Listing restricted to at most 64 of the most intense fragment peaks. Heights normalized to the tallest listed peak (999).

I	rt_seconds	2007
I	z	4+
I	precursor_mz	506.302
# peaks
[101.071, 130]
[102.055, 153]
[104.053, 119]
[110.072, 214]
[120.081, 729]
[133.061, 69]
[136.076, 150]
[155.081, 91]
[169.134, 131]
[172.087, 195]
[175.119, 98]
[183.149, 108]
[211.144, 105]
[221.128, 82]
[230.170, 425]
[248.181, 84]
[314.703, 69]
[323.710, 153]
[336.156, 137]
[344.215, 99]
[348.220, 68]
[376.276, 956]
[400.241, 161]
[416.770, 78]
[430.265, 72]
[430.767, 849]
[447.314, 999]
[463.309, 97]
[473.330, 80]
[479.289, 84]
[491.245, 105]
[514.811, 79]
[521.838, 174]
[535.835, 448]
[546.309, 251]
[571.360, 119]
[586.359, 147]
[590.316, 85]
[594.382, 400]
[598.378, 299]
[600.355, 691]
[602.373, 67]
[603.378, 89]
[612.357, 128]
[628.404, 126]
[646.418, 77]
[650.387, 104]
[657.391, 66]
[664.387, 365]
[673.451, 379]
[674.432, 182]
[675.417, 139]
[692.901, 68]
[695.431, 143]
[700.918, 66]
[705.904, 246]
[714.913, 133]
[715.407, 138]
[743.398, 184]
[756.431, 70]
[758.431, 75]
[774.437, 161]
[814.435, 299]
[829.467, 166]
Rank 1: [TMT6plex]-GSEK[TMT6plex]PLEQTFAK[TMT6plex]
Reliability: 99%
Modifications: a TMT 6/10/11-plex tag on the N-terminus, a TMT 6/10/11-plex tag on K4 and a TMT 6/10/11-plex tag on K12; Molecular formula: C83[13C]12H155N18[15N]3O26; Calculated monoisotopic mass: 2021.1766 Da; Explained intensity: 54%; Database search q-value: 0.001; From protein: Phosphatidylinositol-3-phosphatase SAC1 (Sacm1l, Q9ES21); Organism: Rattus norvegicus; Neutral mass: 2021.179 Da; Order taken from the database: G1-K4
Peak assignments:
  101.071 imm Q
  102.055 imm E
  120.081 imm F
  183.149 PL-CO internal
  211.144 PL internal
  230.170 whole tag
  348.220 y4 2+
  376.276 y1
  430.767 b4 2+
  447.314 y2
  479.289 b5 2+
  535.835 b6 2+
  594.382 y3
  600.355 b7 2+
  664.387 b8 2+
  695.431 y4
  705.904 b9-H2O 2+
  714.913 b9 2+

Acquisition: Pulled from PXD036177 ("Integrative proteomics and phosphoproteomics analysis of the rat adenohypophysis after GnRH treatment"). The sample comes from Rattus norvegicus. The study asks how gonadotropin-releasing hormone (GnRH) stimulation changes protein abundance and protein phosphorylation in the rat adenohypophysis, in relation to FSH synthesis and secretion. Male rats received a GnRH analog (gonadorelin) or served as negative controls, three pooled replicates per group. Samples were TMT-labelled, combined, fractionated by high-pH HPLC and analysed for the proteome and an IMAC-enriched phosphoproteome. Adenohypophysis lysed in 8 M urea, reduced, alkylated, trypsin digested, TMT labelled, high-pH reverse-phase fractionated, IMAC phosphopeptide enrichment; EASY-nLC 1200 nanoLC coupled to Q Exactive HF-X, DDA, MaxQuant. Recorded for this sample: material: adenohypophysis; multiplexed conditions: negative control and GnRH (gonadorelin) treated. Peptides were generated by digestion with trypsin. Fragmentation type: HCD.